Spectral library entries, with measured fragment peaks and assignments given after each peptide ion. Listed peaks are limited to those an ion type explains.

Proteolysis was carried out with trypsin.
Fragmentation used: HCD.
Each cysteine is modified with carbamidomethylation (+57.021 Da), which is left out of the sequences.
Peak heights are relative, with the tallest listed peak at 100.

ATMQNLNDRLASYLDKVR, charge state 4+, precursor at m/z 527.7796
145.097   28 <a2>
155.081   8 <b2-H2O>
157.108   6 <y1-H2O>
158.092   17 <y1-NH3>
173.092   14 <b2>
175.119   100 <y1>
257.161   5 <y2-NH3>
274.186   16 <y2>
385.255   11 <y3-NH3>
386.176   6 <internal NDR>
402.281   72 <y3>
500.283   9 <y4-NH3>
517.309   33 <y4>
610.855   6 <y10++>
630.393   15 <y5>
793.453   8 <y6>
838.956   7 <y14++>
880.485   14 <y7>
951.521   10 <y8>
1064.605   7 <y9>
Est. probability: 99%